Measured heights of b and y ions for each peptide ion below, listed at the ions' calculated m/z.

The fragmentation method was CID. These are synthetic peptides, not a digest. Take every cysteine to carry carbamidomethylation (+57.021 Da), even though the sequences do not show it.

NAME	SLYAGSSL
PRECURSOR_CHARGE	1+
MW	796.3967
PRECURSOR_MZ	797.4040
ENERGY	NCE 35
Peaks
mz:363.187 ab:421 ion:y(4)
mz:364.187 ab:2106 ion:b(3)
mz:434.225 ab:6211 ion:y(5)
mz:435.224 ab:3474 ion:b(4)
mz:492.245 ab:3789 ion:b(5)
mz:579.277 ab:8315 ion:b(6)
mz:597.288 ab:10000 ion:y(6)
mz:666.309 ab:7686 ion:b(7)

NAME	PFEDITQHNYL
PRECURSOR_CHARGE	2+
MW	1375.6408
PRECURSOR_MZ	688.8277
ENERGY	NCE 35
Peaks
mz:245.128 ab:1100 ion:b(2)
mz:295.165 ab:500 ion:y(2)
mz:374.171 ab:1300 ion:b(3)
mz:409.208 ab:200 ion:y(3)
mz:444.732 ab:200 ion:y(7)^2
mz:484.727 ab:400 ion:b(8)^2
mz:489.198 ab:2800 ion:b(4)
mz:541.749 ab:5601 ion:b(9)^2
mz:546.267 ab:1700 ion:y(4)
mz:566.767 ab:900 ion:y(9)^2
mz:602.282 ab:1700 ion:b(5)
mz:623.280 ab:10000 ion:b(10)^2
mz:640.301 ab:300 ion:y(10)^2
mz:674.326 ab:500 ion:y(5)
mz:703.330 ab:300 ion:b(6)
mz:775.373 ab:3000 ion:y(6)
mz:831.388 ab:700 ion:b(7)
mz:888.457 ab:1100 ion:y(7)
mz:968.447 ab:1100 ion:b(8)
mz:1003.484 ab:1400 ion:y(8)
mz:1082.490 ab:1000 ion:b(9)
mz:1132.527 ab:2100 ion:y(9)
mz:1245.553 ab:100 ion:b(10)
mz:1279.595 ab:400 ion:y(10)

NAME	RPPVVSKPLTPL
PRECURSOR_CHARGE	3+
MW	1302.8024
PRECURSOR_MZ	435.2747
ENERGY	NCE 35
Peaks
mz:229.155 ab:4500 ion:y(2)
mz:254.161 ab:300 ion:b(2)
mz:275.179 ab:400 ion:b(5)^2
mz:318.695 ab:200 ion:b(6)^2
mz:330.202 ab:200 ion:y(3)
mz:378.237 ab:600 ion:y(7)^2
mz:382.742 ab:700 ion:b(7)^2
mz:427.771 ab:400 ion:y(8)^2
mz:450.282 ab:1000 ion:b(4)
mz:487.811 ab:400 ion:b(9)^2
mz:525.832 ab:200 ion:y(10)^2
mz:538.335 ab:10000 ion:b(10)^2
mz:540.339 ab:300 ion:y(5)
mz:549.351 ab:500 ion:b(5)
mz:586.861 ab:200 ion:b(11)^2
mz:636.383 ab:100 ion:b(6)
mz:755.466 ab:500 ion:y(7)

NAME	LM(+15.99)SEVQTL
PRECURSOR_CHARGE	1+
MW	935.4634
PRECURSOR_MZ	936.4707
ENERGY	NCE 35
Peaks
mz:348.159 ab:300 ion:b(3)
mz:361.208 ab:800 ion:y(3)
mz:460.277 ab:700 ion:y(4)
mz:477.201 ab:2400 ion:b(4)
mz:576.270 ab:6401 ion:b(5)
mz:589.319 ab:500 ion:y(5)
mz:676.351 ab:3000 ion:y(6)
mz:704.328 ab:9800 ion:b(6)
mz:805.376 ab:10000 ion:b(7)
mz:823.387 ab:500 ion:y(7)